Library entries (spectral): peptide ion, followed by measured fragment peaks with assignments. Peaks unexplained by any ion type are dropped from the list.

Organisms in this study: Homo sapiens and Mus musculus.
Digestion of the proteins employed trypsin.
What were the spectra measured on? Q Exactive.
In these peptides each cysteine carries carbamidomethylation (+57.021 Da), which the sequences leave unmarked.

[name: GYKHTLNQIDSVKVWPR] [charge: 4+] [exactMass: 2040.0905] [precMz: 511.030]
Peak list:
159.092 <0.270> [immonium W]
175.118 <0.411> [y1]
193.096 <0.729> [a2]
272.171 <0.599> [y2]
294.149 <0.145> [b5²⁺]
343.210 <0.163> [y5²⁺]
350.690 <0.168> [b6²⁺]
436.260 <0.206> [y7²⁺]
458.251 <0.789> [y3]
468.233 <0.304> [b4-H2O]
486.247 <0.125> [b4]
493.771 <0.409> [y8²⁺]
506.774 <0.158> [p-NH3⁴⁺]
507.023 <0.180> [p-NH3⁴⁺ M+1]
550.317 <0.324> [y9²⁺]
557.318 <1.000> [y4]
564.972 <0.123> [y14³⁺]
565.303 <0.162> [y14³⁺ M+1]
569.280 <0.163> [b5-H2O]
587.292 <0.223> [b5]
605.340 <0.105> [y10-H2O²⁺]
605.835 <0.503> [y10-NH3²⁺]
614.343 <0.195> [y10²⁺]
620.800 <0.119> [b11-NH3²⁺]
685.415 <0.689> [y5]
871.511 <0.198> [y7]
986.542 <0.380> [y8]
1099.620 <0.120> [y9]
END
Confidence in the match: confident, 99%

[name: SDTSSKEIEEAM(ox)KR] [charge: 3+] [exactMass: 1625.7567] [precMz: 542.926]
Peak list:
175.070 <0.670> [a2]
175.118 <0.898> [y1]
203.065 <0.896> [b2]
316.661 <0.212> [y5-H2O²⁺]
325.668 <0.191> [y5²⁺]
457.286 <0.185> [y4-CH4SO]
475.572 <0.342> [y12³⁺]
513.915 <0.198> [y13³⁺]
521.284 <0.269> [y4]
536.926 <0.473> [p-H2O³⁺]
575.298 <0.235> [y9²⁺]
586.328 <0.260> [y5-CH4SO]
618.817 <0.408> [y10²⁺]
630.335 <0.303> [y11-CH4SO²⁺]
650.329 <0.549> [y5]
653.328 <0.146> [y11-H2O²⁺]
662.328 <0.581> [y11²⁺]
680.856 <0.377> [y12-CH4SO²⁺]
712.855 <1.000> [y12²⁺]
715.375 <0.226> [y6-CH4SO]
735.313 <0.151> [b7]
770.369 <0.318> [y13²⁺]
779.372 <0.360> [y6]
892.453 <0.216> [y7]
1021.488 <0.227> [y8]
END
Confidence in the match: confident, 99%

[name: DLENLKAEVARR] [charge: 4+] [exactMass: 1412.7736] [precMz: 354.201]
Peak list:
102.055 <0.131> [immonium E]
112.087 <0.033> [immonium R-NH3]
175.119 <0.153> [y1]
200.139 <0.068> [KA internal]
201.123 <1.000> [a2]
226.082 <0.082> [EN-H2O internal]
229.118 <0.061> [b2]
242.186 <0.026> [LK internal]
244.092 <0.074> [EN internal]
251.166 <0.185> [y4²⁺]
314.864 <0.063> [y8³⁺]
315.687 <0.100> [y5²⁺]
351.206 <0.682> [y6²⁺]
385.231 <0.061> [y3-NH3]
395.894 <0.274> [y10³⁺]
406.740 <0.053> [y7-NH3²⁺]
415.253 <0.572> [y7²⁺]
433.588 <0.062> [y11³⁺]
471.795 <0.382> [y8²⁺]
484.297 <0.032> [y4-NH3]
520.302 <0.061> [y9-NH3²⁺]
528.816 <0.200> [y9²⁺]
584.335 <0.030> [y10-H2O²⁺]
584.825 <0.031> [y10-NH3²⁺]
593.338 <0.094> [y10²⁺]
684.377 <0.036> [y6-NH3]
701.401 <0.027> [y6]
END
Confidence in the match: confident, 99%

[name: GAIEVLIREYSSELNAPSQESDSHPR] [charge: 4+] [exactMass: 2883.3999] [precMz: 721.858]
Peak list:
215.138 <0.145> [IE-CO internal]
217.081 <0.072> [SE internal]
228.133 <0.106> [LN internal]
242.149 <0.225> [b3]
243.133 <0.255> [IE internal]
272.171 <0.323> [y2]
312.154 <0.073> [SEL-H2O internal]
330.164 <0.087> [SEL internal]
342.202 <0.065> [IEV internal]
343.198 <0.070> [a4]
357.175 <0.060> [ELN internal]
371.191 <0.149> [b4]
469.703 <0.057> [y8-NH3²⁺]
470.260 <0.133> [b5]
496.261 <0.167> [y4]
521.724 <0.054> [y9²⁺]
561.248 <0.060> [y10-H2O²⁺]
561.747 <0.107> [y10-NH3²⁺]
570.256 <0.894> [y10²⁺]
605.775 <0.242> [y11²⁺]
662.795 <0.104> [y12²⁺]
698.319 <0.268> [y6]
719.340 <0.092> [y13²⁺]
827.362 <0.271> [y7]
838.741 <0.054> [y22³⁺]
955.419 <0.110> [y8]
981.576 <0.127> [b9]
1042.450 <0.238> [y9]
1139.504 <1.000> [y10]
1144.629 <0.056> [b10]
1210.538 <0.127> [y11]
1324.581 <0.088> [y12]
1447.743 <0.081> [b13]
END
Confidence in the match: confident, 99%

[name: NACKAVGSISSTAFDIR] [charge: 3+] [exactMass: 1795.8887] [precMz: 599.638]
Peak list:
133.042 <0.117> [immonium C(cam)]
158.092 <0.202> [a2]
175.118 <0.236> [y1]
186.086 <0.099> [b2]
288.202 <1.000> [y2]
346.117 <0.081> [b3]
385.682 <0.095> [b8-H2O²⁺]
394.689 <0.062> [b8²⁺]
403.229 <0.070> [y3]
494.747 <0.064> [b10²⁺]
545.251 <0.071> [b5]
550.296 <0.316> [y4]
621.334 <0.402> [y5]
644.314 <0.094> [b6]
701.337 <0.068> [b7]
722.380 <0.296> [y6]
770.358 <0.153> [b8-H2O]
788.370 <0.341> [b8]
809.412 <0.418> [y7]
878.437 <0.070> [y8-H2O]
896.444 <0.641> [y8]
901.452 <0.061> [b9]
END
Confidence in the match: confident, 99%